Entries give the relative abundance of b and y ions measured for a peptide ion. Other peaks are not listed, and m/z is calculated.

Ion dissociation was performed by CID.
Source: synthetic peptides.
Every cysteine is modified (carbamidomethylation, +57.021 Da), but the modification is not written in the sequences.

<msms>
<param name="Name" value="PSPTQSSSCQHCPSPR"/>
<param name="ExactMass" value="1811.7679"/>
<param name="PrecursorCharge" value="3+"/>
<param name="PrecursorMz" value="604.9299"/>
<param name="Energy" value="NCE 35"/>
<productMz>185.0921 456.2565 511.2511 521.2213 564.7373 598.2831 616.2872 651.7693 679.2666 715.7986 753.3461 766.3224 771.3090 814.8488 858.3649</productMz>
<abundance>2 7 2 1 4 7 4 12 5 4 2 10 6 100 15</abundance>
<label>"b2" "y4" "b5" "y8(2+)" "y9(2+)" "b6" "y5" "y11(2+)" "b12(2+)" "y12(2+)" "y6" "y13(2+)" "b14(2+)" "y14(2+)" "y15(2+)"</label>
</msms>

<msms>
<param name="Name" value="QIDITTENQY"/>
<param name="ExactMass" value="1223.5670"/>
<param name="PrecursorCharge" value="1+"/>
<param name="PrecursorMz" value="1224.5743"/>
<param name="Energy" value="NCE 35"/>
<productMz>424.1827 470.2609 553.2253 571.3086 654.2729 672.3563 755.3206 801.3989 868.4047 915.4418 983.4316 1043.5004 1096.5157</productMz>
<abundance>14 8 14 14 45 12 63 59 18 35 20 100 2</abundance>
<label>"y3" "b4" "y4" "b5" "y5" "b6" "y6" "b7" "y7" "b8" "y8" "b9" "y9"</label>
</msms>

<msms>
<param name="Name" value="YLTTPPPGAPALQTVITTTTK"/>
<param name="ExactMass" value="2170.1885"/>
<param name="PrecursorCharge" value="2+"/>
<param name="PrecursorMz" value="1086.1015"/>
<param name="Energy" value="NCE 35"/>
<productMz>664.3876 749.9274 798.4538 846.9802 897.5040 898.4669 1273.7362 1498.8475 1595.9003 1692.9530</productMz>
<abundance>1 2 5 100 4 2 7 2 4 6</abundance>
<label>"y6" "y15(2+)" "y16(2+)" "y17(2+)" "y18(2+)" "b9" "y12" "y15" "y16" "y17"</label>
</msms>

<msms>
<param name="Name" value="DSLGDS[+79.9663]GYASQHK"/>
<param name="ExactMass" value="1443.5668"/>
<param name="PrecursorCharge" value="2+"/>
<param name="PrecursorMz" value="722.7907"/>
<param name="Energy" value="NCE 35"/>
<productMz>284.1717 316.1503 373.1718 395.6957 412.2303 479.1949 488.1987 499.2623 536.7084 565.2191 570.2994 621.7612 649.7379 655.1971 665.2772 733.3628 790.3842 875.2819 946.3190 957.3826 1033.3510 1072.4095 1129.4310 1161.4095 1298.4685</productMz>
<abundance>4 1 5 3 3 4 9 23 2 23 26 26 3 6 100 5 20 3 4 17 1 3 10 1 4</abundance>
<label>"y2" "b3" "b4" "y7(2+)" "y3" "y8(2+)" "b5" "y4" "y9(2+)" "y10(2+)" "y5" "y11(2+)" "b12(2+)" "b6" "y12(2+)" "y6" "y7" "b8" "b9" "y8" "b10" "y9" "y10" "b11" "b12"</label>
</msms>

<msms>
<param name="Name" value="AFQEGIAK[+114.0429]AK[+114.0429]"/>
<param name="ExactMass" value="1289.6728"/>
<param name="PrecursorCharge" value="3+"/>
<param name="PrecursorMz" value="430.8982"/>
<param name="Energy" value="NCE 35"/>
<productMz>219.1128 261.1557 287.6690 323.1876 332.1928 347.1714 379.7296 408.2403 472.7616 476.2140 480.2509 515.7695 533.2354 536.7909 574.3307 610.3251 645.3679 646.3195 717.3566</productMz>
<abundance>21 39 19 35 48 7 6 13 15 6 19 14 17 100 24 9 18 40 9</abundance>
<label>"b2" "y1" "y3(2+)" "y4(2+)" "y2" "b3" "y5(2+)" "y6(2+)" "y7(2+)" "b4" "b8(2+)" "b9(2+)" "b5" "y8(2+)" "y3" "y9(2+)" "y4" "b6" "b7"</label>
</msms>

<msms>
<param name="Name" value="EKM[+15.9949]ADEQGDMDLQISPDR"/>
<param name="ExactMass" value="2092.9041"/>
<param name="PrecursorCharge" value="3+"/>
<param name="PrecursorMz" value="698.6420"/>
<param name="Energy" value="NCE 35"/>
<productMz>258.1448 290.1459 358.1903 360.6471 387.1987 405.1802 414.7323 424.6764 453.1871 472.2458 474.2307 476.2173 510.7006 537.7661 576.2208 587.3148 591.2443 595.2795 623.7902 633.7343 687.8195 690.2763 715.3734 720.2869 752.3408 754.3056 810.8477 828.4574 845.3729 848.3455 854.3636 905.3669 918.8906 943.4843 960.4035 1020.3939 1074.5248 1151.4343 1189.5518 1246.5732 1266.4613 1379.5454</productMz>
<abundance>2 2 4 1 30 1 10 1 2 4 100 5 4 2 8 65 7 2 3 11 10 42 32 6 2 56 65 10 14 3 23 3 2 8 3 4 2 2 2 2 3 2</abundance>
<label>"b2" "y2" "y6(2+)" "b6(2+)" "y3" "b3" "y7(2+)" "b7(2+)" "b8(2+)" "y8(2+)" "y4" "b4" "b9(2+)" "y9(2+)" "b10(2+)" "y5" "b5" "y10(2+)" "y11(2+)" "b11(2+)" "y12(2+)" "b12(2+)" "y6" "b6" "y13(2+)" "b13(2+)" "b14(2+)" "y7" "y15(2+)" "b7" "b15(2+)" "b8" "y16(2+)" "y8" "b17(2+)" "b9" "y9" "b10" "y10" "y11" "b11" "b12"</label>
</msms>

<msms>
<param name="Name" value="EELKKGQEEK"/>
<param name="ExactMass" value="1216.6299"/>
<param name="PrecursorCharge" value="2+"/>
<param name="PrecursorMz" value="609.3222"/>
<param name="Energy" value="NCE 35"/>
<productMz>259.0925 276.1554 372.1765 405.1980 407.2269 471.7482 480.2797 536.2695 544.8010 590.2780 685.3879 813.4465 846.4680 942.4891 959.5520 1071.5317 1088.5946</productMz>
<abundance>4 17 1 6 3 21 100 82 81 12 14 17 1 34 25 44 5</abundance>
<label>"b2" "y2" "b3" "y3" "b7(2+)" "b8(2+)" "y8(2+)" "b9(2+)" "y9(2+)" "y5" "b6" "b7" "y7" "b8" "y8" "b9" "y9"</label>
</msms>

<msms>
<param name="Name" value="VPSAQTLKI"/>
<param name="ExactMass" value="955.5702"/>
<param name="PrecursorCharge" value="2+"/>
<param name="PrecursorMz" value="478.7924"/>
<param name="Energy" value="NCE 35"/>
<productMz>197.1284 260.1969 373.2809 413.2451 429.2582 584.3038 602.3872 673.4243 697.3879 760.4564 825.4828 857.5091</productMz>
<abundance>5 5 3 3 100 2 2 3 11 18 5 7</abundance>
<label>"b2" "y2" "y3" "b8(2+)" "y8(2+)" "b6" "y5" "y6" "b7" "y7" "b8" "y8"</label>
</msms>

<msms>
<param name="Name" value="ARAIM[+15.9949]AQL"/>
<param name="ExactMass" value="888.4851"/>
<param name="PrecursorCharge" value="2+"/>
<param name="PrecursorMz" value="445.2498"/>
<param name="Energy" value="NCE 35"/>
<productMz>132.1019 228.1455 260.1605 315.6732 331.1976 379.7025 412.2667 478.2330 559.3021 630.3392 662.3542 758.3978</productMz>
<abundance>4 2 4 4 9 100 8 4 13 8 2 25</abundance>
<label>"y1" "b2" "y2" "b6(2+)" "y3" "b7(2+)" "b4" "y4" "b5" "b6" "y6" "b7"</label>
</msms>

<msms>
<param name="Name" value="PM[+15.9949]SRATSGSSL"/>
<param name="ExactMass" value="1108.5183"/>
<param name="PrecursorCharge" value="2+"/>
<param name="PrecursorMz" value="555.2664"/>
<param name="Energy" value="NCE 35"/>
<productMz>219.1339 245.0954 280.1365 306.1660 330.6603 402.6871 433.2223 446.2031 450.2195 488.2286 489.7191 506.7400 660.3134 747.3454 804.3669 865.4374 891.3989 978.4309</productMz>
<abundance>20 6 3 2 2 6 6 38 20 20 100 12 14 22 9 44 31 8</abundance>
<label>"y2" "b2" "b5(2+)" "y3" "b6(2+)" "b8(2+)" "y9(2+)" "b9(2+)" "y5" "b4" "b10(2+)" "y10(2+)" "b6" "b7" "b8" "y9" "b9" "b10"</label>
</msms>

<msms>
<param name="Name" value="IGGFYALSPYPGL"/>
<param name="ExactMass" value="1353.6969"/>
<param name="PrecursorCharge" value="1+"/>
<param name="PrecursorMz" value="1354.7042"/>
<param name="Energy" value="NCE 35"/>
<productMz>546.2922 609.3031 633.3243 722.3872 746.4083 809.4192 817.4454 906.4720 980.5088 1069.5353 1127.5771 1166.5880 1184.5986 1223.6095 1241.6201</productMz>
<abundance>15 6 36 3 13 14 7 6 10 100 2 7 8 19 3</abundance>
<label>"y5" "b6" "y6" "b7" "y7" "b8" "y8" "b9" "y9" "b10" "y10" "b11" "y11" "b12" "y12"</label>
</msms>

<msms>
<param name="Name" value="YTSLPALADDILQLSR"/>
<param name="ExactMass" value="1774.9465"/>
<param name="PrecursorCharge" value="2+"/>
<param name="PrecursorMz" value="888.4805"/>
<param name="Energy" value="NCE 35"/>
<productMz>262.1510 265.1183 352.1503 375.2350 465.2344 503.2936 616.3777 633.3243 656.3670 712.9090 729.4617 746.4083 756.4250 806.9489 817.4454 844.4887 932.4724 959.5156 1030.5527 1047.4993 1143.6368 1160.5834 1214.6740 1273.6675 1311.7267 1401.7261 1424.8108 1511.8428 1514.8101 1601.8422</productMz>
<abundance>1 1 2 5 4 9 8 2 31 7 6 6 3 3 3 7 2 18 34 2 11 2 5 2 100 2 2 2 2 1</abundance>
<label>"y2" "b2" "b3" "y3" "b4" "y4" "y5" "b6" "y12(2+)" "y13(2+)" "y6" "b7" "y14(2+)" "y15(2+)" "b8" "y7" "b9" "y8" "y9" "b10" "y10" "b11" "y11" "b12" "y12" "b13" "y13" "y14" "b14" "b15"</label>
</msms>

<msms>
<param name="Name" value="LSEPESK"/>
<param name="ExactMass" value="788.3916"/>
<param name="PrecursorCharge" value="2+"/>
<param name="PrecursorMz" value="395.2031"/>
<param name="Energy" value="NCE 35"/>
<productMz>147.1128 201.1234 234.1448 295.1450 330.1660 338.6610 363.1874 460.2402 556.2613 589.2828 643.2933 676.3148</productMz>
<abundance>4 41 24 5 9 4 7 66 13 100 2 53</abundance>
<label>"y1" "b2" "y2" "y5(2+)" "b3" "y6(2+)" "y3" "y4" "b5" "y5" "b6" "y6"</label>
</msms>